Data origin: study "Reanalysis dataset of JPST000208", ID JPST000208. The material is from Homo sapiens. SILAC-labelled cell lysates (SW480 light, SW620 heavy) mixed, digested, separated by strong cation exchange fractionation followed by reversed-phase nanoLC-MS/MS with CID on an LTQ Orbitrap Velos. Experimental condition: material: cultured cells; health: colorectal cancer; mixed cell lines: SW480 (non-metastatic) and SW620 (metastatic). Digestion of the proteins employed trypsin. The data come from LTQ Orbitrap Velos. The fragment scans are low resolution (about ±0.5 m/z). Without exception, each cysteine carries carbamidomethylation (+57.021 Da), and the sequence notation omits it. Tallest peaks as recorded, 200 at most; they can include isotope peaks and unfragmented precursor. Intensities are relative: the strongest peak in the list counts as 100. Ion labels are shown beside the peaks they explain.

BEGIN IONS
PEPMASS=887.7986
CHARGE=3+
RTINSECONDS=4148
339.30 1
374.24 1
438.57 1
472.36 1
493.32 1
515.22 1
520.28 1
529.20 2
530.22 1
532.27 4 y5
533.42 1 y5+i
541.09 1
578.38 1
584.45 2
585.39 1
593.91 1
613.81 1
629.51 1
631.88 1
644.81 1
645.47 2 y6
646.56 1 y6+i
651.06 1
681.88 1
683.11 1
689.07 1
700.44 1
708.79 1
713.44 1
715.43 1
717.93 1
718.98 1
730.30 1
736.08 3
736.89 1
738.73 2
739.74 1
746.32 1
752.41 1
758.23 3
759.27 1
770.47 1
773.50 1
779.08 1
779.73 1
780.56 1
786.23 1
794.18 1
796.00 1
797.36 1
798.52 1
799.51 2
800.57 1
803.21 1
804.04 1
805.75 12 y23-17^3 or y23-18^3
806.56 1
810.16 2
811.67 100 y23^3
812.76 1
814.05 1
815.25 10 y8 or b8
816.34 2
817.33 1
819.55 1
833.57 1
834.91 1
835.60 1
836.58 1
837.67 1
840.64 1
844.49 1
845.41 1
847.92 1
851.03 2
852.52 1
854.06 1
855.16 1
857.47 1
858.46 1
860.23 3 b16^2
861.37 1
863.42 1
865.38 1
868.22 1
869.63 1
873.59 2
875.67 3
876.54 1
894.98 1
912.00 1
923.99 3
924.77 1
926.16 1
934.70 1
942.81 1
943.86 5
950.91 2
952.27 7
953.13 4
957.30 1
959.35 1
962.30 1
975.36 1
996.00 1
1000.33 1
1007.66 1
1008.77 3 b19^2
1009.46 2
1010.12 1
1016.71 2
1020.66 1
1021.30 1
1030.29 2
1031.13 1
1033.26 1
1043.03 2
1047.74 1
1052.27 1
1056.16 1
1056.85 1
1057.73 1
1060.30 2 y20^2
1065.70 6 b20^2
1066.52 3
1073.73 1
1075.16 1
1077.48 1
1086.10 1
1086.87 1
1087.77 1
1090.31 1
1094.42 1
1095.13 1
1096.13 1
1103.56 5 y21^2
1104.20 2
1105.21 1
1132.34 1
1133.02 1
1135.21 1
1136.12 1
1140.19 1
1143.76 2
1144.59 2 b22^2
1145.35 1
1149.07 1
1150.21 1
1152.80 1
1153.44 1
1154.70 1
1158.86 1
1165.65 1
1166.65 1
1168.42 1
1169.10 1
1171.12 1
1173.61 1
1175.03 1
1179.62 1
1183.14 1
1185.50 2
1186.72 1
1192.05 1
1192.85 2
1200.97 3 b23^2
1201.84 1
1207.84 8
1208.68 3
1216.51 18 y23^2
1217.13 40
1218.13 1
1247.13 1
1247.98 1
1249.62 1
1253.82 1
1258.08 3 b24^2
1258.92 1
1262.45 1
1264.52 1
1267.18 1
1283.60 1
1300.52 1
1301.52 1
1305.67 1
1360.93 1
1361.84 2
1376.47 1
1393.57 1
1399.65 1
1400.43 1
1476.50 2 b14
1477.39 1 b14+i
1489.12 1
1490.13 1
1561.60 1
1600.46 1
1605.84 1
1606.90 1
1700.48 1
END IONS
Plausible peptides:
  TKPESSKGCESAVDELKGILGTLNK: 0.99
Mods: only the fixed ones
Theoretical neutral mass: 2660.3691 Da
Intensity explained: 44%
Backbone bonds with an ion: 10 of 24
Measured neutral mass: 2660.374 Da